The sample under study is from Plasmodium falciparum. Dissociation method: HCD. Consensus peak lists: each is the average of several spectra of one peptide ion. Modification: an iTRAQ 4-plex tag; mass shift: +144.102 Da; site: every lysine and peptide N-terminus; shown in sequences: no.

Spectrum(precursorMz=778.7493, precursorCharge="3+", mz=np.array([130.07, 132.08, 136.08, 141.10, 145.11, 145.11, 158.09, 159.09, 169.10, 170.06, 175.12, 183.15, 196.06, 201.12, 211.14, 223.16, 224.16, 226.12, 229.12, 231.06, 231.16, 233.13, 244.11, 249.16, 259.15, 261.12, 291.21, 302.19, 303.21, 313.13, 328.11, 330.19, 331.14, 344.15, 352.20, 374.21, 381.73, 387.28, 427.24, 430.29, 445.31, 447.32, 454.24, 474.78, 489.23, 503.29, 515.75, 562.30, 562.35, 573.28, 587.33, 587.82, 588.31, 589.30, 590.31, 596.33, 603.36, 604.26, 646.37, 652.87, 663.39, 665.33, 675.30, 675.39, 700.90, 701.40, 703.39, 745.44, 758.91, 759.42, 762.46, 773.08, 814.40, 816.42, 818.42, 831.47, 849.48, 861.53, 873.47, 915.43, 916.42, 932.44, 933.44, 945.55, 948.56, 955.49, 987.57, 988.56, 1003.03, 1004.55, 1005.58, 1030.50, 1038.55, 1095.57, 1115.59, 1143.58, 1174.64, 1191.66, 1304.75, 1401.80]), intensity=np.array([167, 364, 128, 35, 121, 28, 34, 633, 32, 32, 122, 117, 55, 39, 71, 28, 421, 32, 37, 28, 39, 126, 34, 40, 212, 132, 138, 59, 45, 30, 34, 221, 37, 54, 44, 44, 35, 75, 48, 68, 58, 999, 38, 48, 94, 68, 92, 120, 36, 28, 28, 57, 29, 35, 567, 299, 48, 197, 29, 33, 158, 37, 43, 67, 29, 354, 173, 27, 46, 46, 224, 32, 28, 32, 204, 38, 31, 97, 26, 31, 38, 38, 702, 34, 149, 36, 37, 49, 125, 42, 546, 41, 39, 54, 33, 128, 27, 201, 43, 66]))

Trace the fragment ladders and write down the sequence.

Neutral mass 2333.226 Da (precursor m/z 778.7493, 3+).

y ladder from the C-terminus, baseline water + proton = 19.018:
y1 175.12: +156.10 = R
y2 447.32: +272.20 = K(+144.10)
y3 562.35: +115.03 = D
y4 663.39: +101.04 = T
y5 762.46: +99.07 = V
y6 861.53: +99.07 = V
y7 948.56: +87.03 = S
y8 1005.58: +57.02 = G
y9 1191.66: +186.08 = W
y10 1304.75: +113.09 = L/I
y11 1401.80: +97.05 = P
Between the last y ion and the whole peptide (MH+): 932.43 = an unassigned stretch

Reading from the N-terminal end, the b series starts at a proton (1.007):
b1 259.15: +258.14 = N with the terminal +144.10
b2 330.19: +71.04 = A
b3 427.24: +97.05 = P
b4 590.31: +163.07 = Y
b5 703.39: +113.08 = L/I
b6 818.42: +115.03 = D
b7 933.44: +115.02 = D
b8 1030.50: +97.06 = P
b9 1143.58: +113.08 = L/I

The spectrum is assigned to NAPYIDDPLWGSVVTDKR, calculated mass 2333.226 Da. The steps do not tell L from I, so the letters chosen there are not shown by the ladders.

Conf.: near certain
Fragment assignments: 175.12 y1 | 447.32 y2 | 224.16 y2++ | 562.35 y3 | 663.39 y4 | 762.46 y5 | 381.73 y5++ | 861.53 y6 | 948.56 y7 | 474.78 y7++ | 1005.58 y8 | 503.29 y8++ | 1191.66 y9 | 596.33 y9++ | 1304.75 y10 | 652.87 y10++ | 1401.80 y11 | 701.40 y11++ | 758.91 y12++ | 816.42 y13++ | 1003.03 y16++ | 1038.55 y17++ | 259.15 b1 | 330.19 b2 | 427.24 b3 | 590.31 b4 | 703.39 b5 | 818.42 b6 | 933.44 b7 | 1030.50 b8 | 1143.58 b9 | 158.09 y1-NH3 | 430.29 y2-NH3 | 646.37 y4-NH3 | 745.44 y5-NH3 | 987.57 y8-H2O | 988.56 y8-NH3 | 1174.64 y9-NH3 | 587.33 y9-H2O++ | 587.82 y9-NH3++ | 573.28 b4-NH3 | 915.43 b7-H2O | 916.42 b7-NH3 | 231.16 a1 | 302.19 a2 | 562.30 a4 | 675.39 a5 | 1115.59 a9 | 773.08 parent-NH3+++ | 141.10 internal AP-CO | 169.10 internal AP | 183.15 internal PL-CO | 201.12 internal VT | 211.14 internal PL | 229.12 internal ID | 231.06 internal DD | 233.13 internal PY-CO | 244.11 internal WG | 261.12 internal PY | 313.13 internal WGS-H2O | 328.11 internal DDP | 331.14 internal WGS | 344.15 internal IDD | 374.21 internal PYI | 454.24 internal PLWG | 489.23 internal PYID | 604.26 internal PYIDD | 136.08 immonium Y | 159.09 immonium W | 145.11 whole tag | 759.42 y12++ isotope